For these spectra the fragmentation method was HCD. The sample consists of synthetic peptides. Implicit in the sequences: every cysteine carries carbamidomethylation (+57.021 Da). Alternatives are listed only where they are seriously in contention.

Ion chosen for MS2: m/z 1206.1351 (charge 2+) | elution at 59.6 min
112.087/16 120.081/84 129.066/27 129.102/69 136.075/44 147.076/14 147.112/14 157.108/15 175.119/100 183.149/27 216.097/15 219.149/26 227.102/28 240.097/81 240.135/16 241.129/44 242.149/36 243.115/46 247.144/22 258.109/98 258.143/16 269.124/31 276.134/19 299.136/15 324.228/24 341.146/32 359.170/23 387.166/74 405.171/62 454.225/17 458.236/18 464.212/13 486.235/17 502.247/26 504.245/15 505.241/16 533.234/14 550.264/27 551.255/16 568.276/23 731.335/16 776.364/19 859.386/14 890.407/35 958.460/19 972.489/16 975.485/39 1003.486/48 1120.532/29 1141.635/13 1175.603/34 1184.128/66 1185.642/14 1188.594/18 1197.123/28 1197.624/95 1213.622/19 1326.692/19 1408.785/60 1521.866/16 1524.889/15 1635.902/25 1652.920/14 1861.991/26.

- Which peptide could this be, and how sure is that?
  REYTPENLPLLLLQYYTER
ID confidence: very strong

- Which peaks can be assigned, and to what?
  112.09 is imm R-NH3 | 136.08 is imm Y | 157.11 is y(1)-H2O | 175.12 is y(1) | 269.12 is b(2)-NH3 | 324.23 is internal LPL | 341.15 is internal PEN | 533.23 is b(4)-NH3 | 550.26 is b(4) | 551.26 is y(4)-NH3 | 568.28 is y(4) | 731.34 is y(5) | 776.36 is b(6) | 859.39 is y(6) | 890.41 is b(7) | 972.49 is y(7) | 975.49 is a(8) | 1003.49 is b(8) | 1197.12 is precursor-H2O²⁺ | 1197.62 is precursor-NH3²⁺ | 1213.62 is b(10) | 1326.69 is b(11) | 1408.79 is y(11) | 1521.87 is y(12) | 1635.90 is y(13) | 1861.99 is y(15)

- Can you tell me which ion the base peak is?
  m/z 175.119 is identified as y(1), representing the last residue (R), charge 1+.

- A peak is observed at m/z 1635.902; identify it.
  Ion: y(13). m/z: 1635.902. Corresponds to the last 13 residues (NLPLLLLQYYTER), charge 1+.

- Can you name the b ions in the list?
  b4, b6, b7, b8, b10 and b11.